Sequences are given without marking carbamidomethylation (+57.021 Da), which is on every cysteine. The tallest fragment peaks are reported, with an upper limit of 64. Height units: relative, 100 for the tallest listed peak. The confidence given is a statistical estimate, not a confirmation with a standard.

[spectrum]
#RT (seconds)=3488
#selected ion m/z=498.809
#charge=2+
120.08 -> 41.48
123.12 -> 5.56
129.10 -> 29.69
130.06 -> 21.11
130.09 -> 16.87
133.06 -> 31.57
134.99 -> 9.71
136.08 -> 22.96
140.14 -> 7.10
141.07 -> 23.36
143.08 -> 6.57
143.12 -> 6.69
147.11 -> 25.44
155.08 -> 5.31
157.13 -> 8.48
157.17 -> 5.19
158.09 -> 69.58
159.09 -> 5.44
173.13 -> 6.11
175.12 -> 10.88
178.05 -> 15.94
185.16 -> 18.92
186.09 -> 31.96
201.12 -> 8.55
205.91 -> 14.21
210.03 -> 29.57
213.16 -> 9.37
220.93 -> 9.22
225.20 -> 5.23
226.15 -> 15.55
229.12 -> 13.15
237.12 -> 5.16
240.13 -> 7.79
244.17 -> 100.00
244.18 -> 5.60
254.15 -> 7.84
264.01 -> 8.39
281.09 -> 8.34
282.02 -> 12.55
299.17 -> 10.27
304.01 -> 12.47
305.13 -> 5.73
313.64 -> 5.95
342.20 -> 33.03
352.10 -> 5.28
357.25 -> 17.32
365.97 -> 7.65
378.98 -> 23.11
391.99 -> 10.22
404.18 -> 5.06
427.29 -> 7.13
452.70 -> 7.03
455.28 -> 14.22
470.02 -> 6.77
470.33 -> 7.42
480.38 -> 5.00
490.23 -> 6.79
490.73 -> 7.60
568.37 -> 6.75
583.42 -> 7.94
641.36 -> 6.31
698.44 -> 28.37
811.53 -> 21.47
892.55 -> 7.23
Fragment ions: 129.10 -> y1-H2O, 130.09 -> y1-NH3, 147.11 -> y1, 158.09 -> a2, 186.09 -> b2, 226.15 -> y2-H2O, 244.17 -> y2, 299.17 -> b3, 342.20 -> internal-LDL, 357.25 -> y3, 455.28 -> internal-LDLL, 470.33 -> y4, 583.42 -> y5, 698.44 -> y6, 811.53 -> y7
Matches:
1) NALDLLLPK	0.99
Mods: none
Intensity explained: 45%
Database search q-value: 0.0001
Measured neutral mass: 995.603 Da
Residues whose order the peaks leave open: N1-A2

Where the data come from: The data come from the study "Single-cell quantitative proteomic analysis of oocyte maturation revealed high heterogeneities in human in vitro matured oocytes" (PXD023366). Species sampled: Homo sapiens. The sample: material: oocyte (single cell); time: germinal vesicle stage; treatment: none (immature). The enzyme used for digestion was trypsin. Which instrument and fragmentation? Q Exactive HF and HCD.